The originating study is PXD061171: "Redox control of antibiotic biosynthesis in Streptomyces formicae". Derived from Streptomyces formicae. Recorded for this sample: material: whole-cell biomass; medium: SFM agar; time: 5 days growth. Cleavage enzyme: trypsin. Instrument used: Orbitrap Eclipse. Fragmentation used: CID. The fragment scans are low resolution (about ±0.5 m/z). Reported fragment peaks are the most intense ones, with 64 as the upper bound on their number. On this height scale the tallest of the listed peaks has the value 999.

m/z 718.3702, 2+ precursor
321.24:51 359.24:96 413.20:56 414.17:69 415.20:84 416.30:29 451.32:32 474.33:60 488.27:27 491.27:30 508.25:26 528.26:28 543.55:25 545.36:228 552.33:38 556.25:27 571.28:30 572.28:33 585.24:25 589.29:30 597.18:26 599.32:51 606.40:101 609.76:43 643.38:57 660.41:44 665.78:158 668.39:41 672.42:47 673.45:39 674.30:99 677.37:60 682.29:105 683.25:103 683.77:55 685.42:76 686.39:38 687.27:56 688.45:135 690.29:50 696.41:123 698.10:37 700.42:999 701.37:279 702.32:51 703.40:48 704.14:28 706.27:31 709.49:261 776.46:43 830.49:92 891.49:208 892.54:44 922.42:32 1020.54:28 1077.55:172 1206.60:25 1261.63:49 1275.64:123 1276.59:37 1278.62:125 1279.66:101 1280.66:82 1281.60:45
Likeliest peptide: [TMTpro]-NDELDEAVAR (confidence 0.90)
Modified residues: a TMTpro tag on the N-terminus; Elemental formula: C53[13C]7H99N15[15N]2O23; Theoretical neutral mass: 1434.7275 Da; Mass error: -1.2 ppm; Matched intensity: 18%; Bond coverage: 4 of 9; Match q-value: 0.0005; From protein: DUF2252 domain-containing protein (KY5_4104, A0A291QBX7); Taxon: Streptomyces formicae; Neutral mass: 1434.726 Da; Residues whose order the peaks leave open: N1-L4, A7-A9
Matched peaks: 528.26 y5-NH3 | 545.36 y5 | 643.38 y6-NH3 | 660.41 y6 | 709.49 precursor-H2O^2 | 776.46 b4 | 891.49 b5 | 892.54 b5 isotope | 1020.54 b6 | 1261.63 b9